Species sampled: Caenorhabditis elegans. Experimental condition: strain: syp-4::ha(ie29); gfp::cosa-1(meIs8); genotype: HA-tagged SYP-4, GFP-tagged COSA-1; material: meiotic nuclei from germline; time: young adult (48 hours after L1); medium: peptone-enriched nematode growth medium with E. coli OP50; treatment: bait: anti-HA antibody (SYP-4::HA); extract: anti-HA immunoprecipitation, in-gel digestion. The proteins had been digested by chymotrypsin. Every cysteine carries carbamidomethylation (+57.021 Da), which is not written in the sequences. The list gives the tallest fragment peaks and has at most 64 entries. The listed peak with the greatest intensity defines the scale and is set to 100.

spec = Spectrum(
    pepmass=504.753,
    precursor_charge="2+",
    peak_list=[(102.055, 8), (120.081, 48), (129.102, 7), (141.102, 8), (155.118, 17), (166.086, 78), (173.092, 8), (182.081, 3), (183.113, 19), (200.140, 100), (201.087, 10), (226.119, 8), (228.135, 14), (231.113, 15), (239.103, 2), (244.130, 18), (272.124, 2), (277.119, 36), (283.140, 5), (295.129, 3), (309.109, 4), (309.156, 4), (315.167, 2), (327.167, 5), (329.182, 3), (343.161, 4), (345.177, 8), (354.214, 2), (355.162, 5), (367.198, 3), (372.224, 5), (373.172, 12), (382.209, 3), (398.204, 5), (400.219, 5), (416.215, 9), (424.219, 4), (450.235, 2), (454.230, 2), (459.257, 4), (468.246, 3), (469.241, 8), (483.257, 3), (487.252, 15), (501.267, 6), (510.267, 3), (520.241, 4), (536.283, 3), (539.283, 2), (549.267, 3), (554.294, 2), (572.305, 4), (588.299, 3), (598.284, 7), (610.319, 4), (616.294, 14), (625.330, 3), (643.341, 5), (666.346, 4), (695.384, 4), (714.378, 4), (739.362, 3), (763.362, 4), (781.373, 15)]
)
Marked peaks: 102.055 (E immonium); 120.081 (F immonium); 166.086 (y1); 173.092 (internal-TA); 200.140 (a2); 201.087 (internal-AE); 228.135 (b2); 244.130 (internal-DK); 272.124 (internal-AAE); 277.119 (y2-H2O); 295.129 (y2); 315.167 (a3); 327.167 (internal-DKT-H2O); 343.161 (b3); 345.177 (internal-DKT); 372.224 (internal-KTAA); 373.172 (internal-TAAE); 416.215 (internal-DKTA); 454.230 (b4-NH3); 520.241 (y5-H2O); 554.294 (b5-H2O); 572.305 (b5); 625.330 (b6-H2O); 643.341 (b6); 666.346 (y6); 714.378 (b7); 763.362 (y7-H2O); 781.373 (y7)
Likeliest peptide: NIDKTAAEF
Certainty: firm, 99%
Molecular formula: C44H69N11O16; Calculated monoisotopic mass: 1007.4924 Da; Bonds covered: 6 of 8; Source protein: Peptidase M24 domain-containing protein (CELE_W08E12.7, Q9N5B3); Position in protein: 180-188; Termini: one end was not made by the enzyme; Order not shown by the fragments: N1-I2, K4-T5